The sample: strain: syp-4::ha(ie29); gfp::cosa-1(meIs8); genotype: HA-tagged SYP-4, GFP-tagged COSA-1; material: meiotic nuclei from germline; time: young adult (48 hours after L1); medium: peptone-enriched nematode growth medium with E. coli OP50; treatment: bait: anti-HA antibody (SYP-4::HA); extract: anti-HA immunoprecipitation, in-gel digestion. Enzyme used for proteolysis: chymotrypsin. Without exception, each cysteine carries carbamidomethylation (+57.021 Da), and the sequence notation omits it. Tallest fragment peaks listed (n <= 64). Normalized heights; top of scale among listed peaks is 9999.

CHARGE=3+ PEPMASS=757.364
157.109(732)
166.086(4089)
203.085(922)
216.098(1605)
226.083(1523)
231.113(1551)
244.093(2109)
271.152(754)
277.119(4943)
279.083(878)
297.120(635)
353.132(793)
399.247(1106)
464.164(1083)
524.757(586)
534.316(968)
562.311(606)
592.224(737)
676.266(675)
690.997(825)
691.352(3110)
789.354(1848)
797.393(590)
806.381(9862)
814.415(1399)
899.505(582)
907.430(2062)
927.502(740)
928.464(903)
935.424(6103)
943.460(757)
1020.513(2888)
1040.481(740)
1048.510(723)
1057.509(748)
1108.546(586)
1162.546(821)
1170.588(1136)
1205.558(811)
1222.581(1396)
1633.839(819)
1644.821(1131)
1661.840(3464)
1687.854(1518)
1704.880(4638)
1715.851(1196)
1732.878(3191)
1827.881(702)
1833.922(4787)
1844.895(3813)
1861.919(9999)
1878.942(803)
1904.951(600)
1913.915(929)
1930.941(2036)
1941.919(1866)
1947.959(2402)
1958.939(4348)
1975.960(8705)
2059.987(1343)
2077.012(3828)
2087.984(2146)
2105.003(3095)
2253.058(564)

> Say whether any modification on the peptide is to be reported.
Nope.

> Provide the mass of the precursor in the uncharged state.
Result 2269.070 Da; calc: (m/z − 1.00728) × 3.

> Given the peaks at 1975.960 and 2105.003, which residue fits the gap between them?
A residue mass of 129.043, that of glutamate (E), matches the observed gap of 129.043.

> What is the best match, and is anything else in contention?
RNKYEDEINKRTNAENEF [very high, 99%]

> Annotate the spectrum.
1861.919 [b(15)+], 806.381 [b(6)+], 1975.960 [b(16)+], 935.424 [b(7)+], 277.119 [y(2)-H2O+], 1833.922 [a(15)+], 1704.880 [a(14)+], 1958.939 [b(16)-NH3+], 166.086 [y(1)+], 2077.012 [a(17)+], 1844.895 [b(15)-NH3+], 1661.840 [b(13)+], 1732.878 [b(14)+], 691.352 [b(5)+], 2105.003 [b(17)+], 1020.513 [a(8)+], 1947.959 [a(16)+], 2087.984 [b(17)-NH3+], 244.093 [internal EN], 907.430 [a(7)+], 789.354 [b(6)-NH3+], 216.098 [internal TN], 226.083 [internal EN-H2O], 1222.581 [y(10)+], 1715.851 [b(14)-NH3+], 1644.821 [b(13)-NH3+], 399.247 [b(3)+], 534.316 [a(4)+], 1162.546 [b(9)+], 1633.839 [a(13)+], 1205.558 [y(10)-NH3+], 271.152 [b(2)+], 592.224 [y(5)-NH3+], 1048.510 [b(8)+], 562.311 [b(4)+], 524.757 [b(8)++], 1108.546 [y(9)+]

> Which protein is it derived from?
Keratin, type II cytoskeletal 1 (KRT1, P04264, Homo sapiens), residues 267 to 284.